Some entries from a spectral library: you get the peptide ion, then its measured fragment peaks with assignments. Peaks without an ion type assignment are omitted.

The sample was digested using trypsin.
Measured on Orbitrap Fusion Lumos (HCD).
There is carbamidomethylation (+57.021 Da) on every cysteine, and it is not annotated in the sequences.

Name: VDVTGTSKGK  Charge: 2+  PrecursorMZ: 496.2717
Peak: 892.4636, Intensity: 250 = y9+
Peak: 777.4401, Intensity: 362 = y8+
Peak: 678.3740, Intensity: 1000 = y7+
Peak: 577.3268, Intensity: 455 = y6+
Peak: 520.3039, Intensity: 98 = y5+
Peak: 419.2591, Intensity: 226 = y4+
Peak: 415.2182, Intensity: 95 = b4+
Peak: 314.1689, Intensity: 150 = b3+
Peak: 215.1012, Intensity: 589 = b2+
Peak: 187.1063, Intensity: 268 = a2+
Peak: 129.1013, Intensity: 226 = y1-H2O+
Confidence: very high

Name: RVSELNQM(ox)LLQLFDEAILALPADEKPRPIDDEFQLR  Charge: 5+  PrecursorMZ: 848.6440
Peak: 1329.7003, Intensity: 112 = b11+ isotope
Peak: 1328.6949, Intensity: 79 = b11+
Peak: 1326.1692, Intensity: 68 = y23++
Peak: 1204.1512, Intensity: 93 = y21++
Peak: 1201.6255, Intensity: 123 = b10+ isotope
Peak: 1200.6182, Intensity: 120 = b10+
Peak: 1168.6335, Intensity: 88 = y20++
Peak: 1112.0846, Intensity: 475 = y19++
Peak: 1087.5459, Intensity: 188 = b9+
Peak: 1056.0448, Intensity: 653 = y18++ isotope
Peak: 1055.5431, Intensity: 379 = y18++
Peak: 1020.0237, Intensity: 256 = y17++
Peak: 974.4667, Intensity: 217 = b8+
Peak: 963.9833, Intensity: 1000 = y16++ isotope
Peak: 963.4829, Intensity: 723 = y16++
Peak: 827.4359, Intensity: 132 = b7+
Peak: 821.9272, Intensity: 91 = y13++
Peak: 721.3926, Intensity: 137 = b12++
Peak: 699.3718, Intensity: 108 = b6+
Peak: 642.6578, Intensity: 171 = y16+++
Peak: 585.3320, Intensity: 125 = b5+
Peak: 487.7371, Intensity: 336 = b8++
Peak: 472.2496, Intensity: 61 = b4+
Peak: 405.2121, Intensity: 61 = b7-H2O++
Peak: 316.1122, Intensity: 70 = int DEA
Confidence: very high

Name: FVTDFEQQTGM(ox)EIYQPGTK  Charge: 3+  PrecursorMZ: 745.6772
Peak: 1429.5895, Intensity: 17 = b12+
Peak: 1368.6378, Intensity: 25 = y12+
Peak: 1351.6123, Intensity: 25 = y12-NH3+
Peak: 1304.6376, Intensity: 20 = y12-CH4SO+
Peak: 1240.5784, Intensity: 72 = y11+
Peak: 1176.5808, Intensity: 53 = y11-CH4SO+
Peak: 1153.5074, Intensity: 21 = b10+
Peak: 1139.5334, Intensity: 129 = y10+
Peak: 1082.5084, Intensity: 38 = y9+
Peak: 1075.5348, Intensity: 74 = y10-CH4SO+
Peak: 1018.5169, Intensity: 22 = y9-CH4SO+
Peak: 995.4390, Intensity: 33 = b8+
Peak: 935.4772, Intensity: 172 = y8+
Peak: 917.4689, Intensity: 29 = y8-H2O+
Peak: 867.3836, Intensity: 36 = b7+
Peak: 850.3575, Intensity: 28 = b7-NH3+
Peak: 806.4360, Intensity: 156 = y7+
Peak: 740.3370, Intensity: 32 = y13-NH3++
Peak: 739.8434, Intensity: 20 = y13-H2O++
Peak: 739.3229, Intensity: 63 = b6+
Peak: 721.3140, Intensity: 28 = b6-H2O+
Peak: 693.3524, Intensity: 391 = y6+
Peak: 610.2839, Intensity: 51 = b5+
Peak: 582.2910, Intensity: 28 = a5+
Peak: 530.2905, Intensity: 87 = y5+
Peak: 513.2643, Intensity: 133 = y5-NH3+
Peak: 512.2806, Intensity: 60 = y5-H2O+
Peak: 493.1905, Intensity: 56 = int TDFE
Peak: 463.2162, Intensity: 76 = b4+
Peak: 447.1876, Intensity: 22 = int GM(ox)EI
Peak: 445.2056, Intensity: 26 = b4-H2O+
Peak: 435.1519, Intensity: 34 = int TGM(ox)E
Peak: 405.1749, Intensity: 39 = int FEQ
Peak: 402.2327, Intensity: 1000 = y4+
Peak: 392.1436, Intensity: 20 = int DFE
Peak: 390.1680, Intensity: 21 = int M(ox)EI
Peak: 384.2225, Intensity: 88 = y4-H2O+
Peak: 364.1480, Intensity: 52 = int TDF
Peak: 348.1901, Intensity: 36 = b3+
Peak: 334.1046, Intensity: 52 = int GM(ox)E
Peak: 306.1109, Intensity: 21 = int TGM(ox)
Peak: 305.1803, Intensity: 52 = y3+
Peak: 292.1277, Intensity: 45 = int YQ
Peak: 277.1167, Intensity: 63 = int FE
Peak: 277.0837, Intensity: 40 = int M(ox)E
Peak: 263.1014, Intensity: 22 = int DF
Peak: 258.1069, Intensity: 18 = int EQ
Peak: 256.1278, Intensity: 48 = int PGT
Peak: 249.1222, Intensity: 20 = int FE-CO
Peak: 248.1592, Intensity: 48 = y2+
Peak: 247.1427, Intensity: 168 = b2+
Peak: 240.0966, Intensity: 53 = int EQ-H2O
Peak: 235.1062, Intensity: 27 = int DF-CO
Peak: 230.1484, Intensity: 25 = y2-H2O+
Peak: 230.1121, Intensity: 18 = int QT
Peak: 219.1479, Intensity: 432 = a2+
Peak: 217.0807, Intensity: 44 = int TD
Peak: 205.0629, Intensity: 31 = int GM(ox)
Peak: 201.1223, Intensity: 19 = int VT
Confidence: very high

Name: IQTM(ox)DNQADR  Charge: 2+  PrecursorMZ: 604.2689
Peak: 1077.4196, Intensity: 94 = y9-NH3+
Peak: 966.3870, Intensity: 762 = y8+
Peak: 902.3902, Intensity: 1000 = y8-CH4SO+
Peak: 865.3445, Intensity: 149 = y7+
Peak: 801.3409, Intensity: 141 = y7-CH4SO+
Peak: 718.3066, Intensity: 431 = y6+
Peak: 595.2615, Intensity: 104 = precursor-H2O++
Peak: 538.7222, Intensity: 320 = y9-H2O++
Peak: 489.2391, Intensity: 113 = y4+
Peak: 361.1812, Intensity: 155 = y3+
Peak: 290.1442, Intensity: 102 = y2+
Peak: 249.0889, Intensity: 67 = int TM(ox)
Peak: 242.1485, Intensity: 354 = b2+
Peak: 225.1219, Intensity: 142 = b2-NH3+
Peak: 175.1178, Intensity: 220 = y1+
Confidence: very high

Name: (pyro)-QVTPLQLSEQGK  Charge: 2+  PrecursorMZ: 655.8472
Peak: 999.5399, Intensity: 657 = y9+
Peak: 982.5188, Intensity: 77 = y9-NH3+
Peak: 981.5382, Intensity: 25 = y9-H2O+
Peak: 902.4874, Intensity: 398 = y8+
Peak: 885.4639, Intensity: 34 = y8-NH3+
Peak: 789.4050, Intensity: 920 = y7+
Peak: 772.3796, Intensity: 613 = y7-NH3+
Peak: 771.3950, Intensity: 184 = y7-H2O+
Peak: 763.4292, Intensity: 76 = b7+
Peak: 668.3583, Intensity: 31 = int PLQLSE
Peak: 661.3474, Intensity: 1000 = y6+
Peak: 650.3467, Intensity: 62 = b6+
Peak: 644.3242, Intensity: 51 = y6-NH3+
Peak: 643.3368, Intensity: 44 = y6-H2O+
Peak: 550.7979, Intensity: 145 = y10++
Peak: 548.2645, Intensity: 916 = y5+
Peak: 541.7907, Intensity: 23 = y10-H2O++
Peak: 539.3162, Intensity: 65 = int PLQLS
Peak: 531.2390, Intensity: 36 = y5-NH3+
Peak: 530.2541, Intensity: 28 = y5-H2O+
Peak: 522.2896, Intensity: 132 = b5+
Peak: 500.2744, Intensity: 929 = y9++
Peak: 494.2948, Intensity: 146 = a5+
Peak: 491.7616, Intensity: 209 = y9-NH3++
Peak: 491.2698, Intensity: 40 = y9-H2O++
Peak: 461.2328, Intensity: 160 = y4+
Peak: 458.2219, Intensity: 51 = int QLSE
Peak: 452.2841, Intensity: 91 = int PLQL
Peak: 451.7487, Intensity: 31 = y8++
Peak: 443.2234, Intensity: 86 = y4-H2O+
Peak: 440.2478, Intensity: 64 = int TPLQ
Peak: 409.2060, Intensity: 189 = b4+
Peak: 391.1958, Intensity: 191 = b4-H2O+
Peak: 386.2012, Intensity: 54 = y7-H2O++
Peak: 381.2118, Intensity: 66 = a4+
Peak: 345.1384, Intensity: 44 = int SEQ
Peak: 339.2007, Intensity: 727 = int PLQ
Peak: 332.1911, Intensity: 220 = y3+
Peak: 315.1646, Intensity: 152 = y3-NH3+
Peak: 314.1805, Intensity: 82 = y3-H2O+
Peak: 312.1900, Intensity: 36 = int TPL
Peak: 312.1537, Intensity: 285 = b3+
Peak: 294.1797, Intensity: 32 = int TPL-H2O
Peak: 294.1432, Intensity: 40 = b3-H2O+
Peak: 284.1588, Intensity: 25 = a3+
Peak: 258.1069, Intensity: 29 = int EQ
Peak: 242.1486, Intensity: 82 = int LQ
Peak: 217.0808, Intensity: 35 = int SE
Peak: 211.1429, Intensity: 342 = int PL
Peak: 211.1065, Intensity: 43 = b2+
Peak: 204.1330, Intensity: 216 = y2+
Peak: 201.1221, Intensity: 76 = int VT
Peak: 199.1063, Intensity: 50 = int TP
Peak: 187.1065, Intensity: 24 = y2-NH3+
Peak: 186.1226, Intensity: 45 = y2-H2O+
Peak: 183.1480, Intensity: 626 = int PL-CO
Peak: 183.1117, Intensity: 71 = a2+
Peak: 173.1273, Intensity: 25 = int VT-CO
Peak: 171.1116, Intensity: 65 = int TP-CO
Peak: 147.1119, Intensity: 44 = y1+
Peak: 129.1013, Intensity: 77 = y1-H2O+
Confidence: very high

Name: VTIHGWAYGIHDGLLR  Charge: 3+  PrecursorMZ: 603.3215
Peak: 1357.6930, Intensity: 215 = y12+
Peak: 1300.6694, Intensity: 113 = y11+
Peak: 1114.5928, Intensity: 335 = y10+
Peak: 1098.5665, Intensity: 139 = b10+
Peak: 1070.5703, Intensity: 57 = a10+
Peak: 1043.5563, Intensity: 396 = y9+
Peak: 985.4822, Intensity: 341 = b9+
Peak: 967.4691, Intensity: 36 = b9-H2O+
Peak: 928.4626, Intensity: 45 = b8+
Peak: 880.4935, Intensity: 503 = y8+
Peak: 823.4727, Intensity: 112 = y7+
Peak: 765.3991, Intensity: 170 = b7+
Peak: 747.8787, Intensity: 569 = y13++
Peak: 747.3878, Intensity: 60 = b7-H2O+
Peak: 739.3757, Intensity: 74 = y13-H2O++ isotope
Peak: 738.8737, Intensity: 57 = y13-H2O++
Peak: 710.3896, Intensity: 831 = y6+
Peak: 704.3395, Intensity: 50 = b13++
Peak: 694.3632, Intensity: 72 = b6+
Peak: 693.3690, Intensity: 31 = y6-NH3+
Peak: 679.3497, Intensity: 519 = y12++
Peak: 670.3415, Intensity: 45 = y12-H2O++
Peak: 650.8403, Intensity: 128 = y11++
Peak: 642.3288, Intensity: 43 = y11-NH3++
Peak: 618.3163, Intensity: 33 = b11++
Peak: 573.3318, Intensity: 776 = y5+
Peak: 570.2983, Intensity: 143 = y15+++
Peak: 557.8003, Intensity: 196 = y10++
Peak: 536.6165, Intensity: 153 = y14+++
Peak: 522.2821, Intensity: 230 = y9++
Peak: 508.2850, Intensity: 53 = b5+
Peak: 498.9219, Intensity: 1000 = y13+++
Peak: 458.3056, Intensity: 674 = y4+
Peak: 452.2012, Intensity: 86 = int HGWA
Peak: 451.2634, Intensity: 132 = b4+
Peak: 440.7508, Intensity: 164 = y8++
Peak: 423.2685, Intensity: 142 = a4+
Peak: 412.2403, Intensity: 69 = y7++
Peak: 381.1642, Intensity: 118 = int HGW
Peak: 355.6983, Intensity: 788 = y6++
Peak: 352.1953, Intensity: 42 = int TIH
Peak: 315.1432, Intensity: 131 = int GWA
Peak: 308.1700, Intensity: 38 = int IHG
Peak: 296.1950, Intensity: 79 = b3-H2O+
Peak: 288.2012, Intensity: 32 = y2+
Peak: 253.0912, Intensity: 73 = int HD
Peak: 251.1484, Intensity: 162 = int IH
Peak: 244.1064, Intensity: 157 = int GW
Peak: 223.1537, Intensity: 78 = int IH-CO
Peak: 216.1114, Intensity: 58 = int GW-CO
Peak: 215.1379, Intensity: 32 = int TI
Peak: 201.1218, Intensity: 150 = b2+
Peak: 195.0861, Intensity: 152 = int HG
Peak: 187.1427, Intensity: 86 = int TI-CO
Peak: 183.1113, Intensity: 70 = b2-H2O+
Peak: 175.1175, Intensity: 152 = y1+
Peak: 173.1270, Intensity: 89 = a2+
Peak: 159.0904, Intensity: 83 = immonium W
Confidence: very high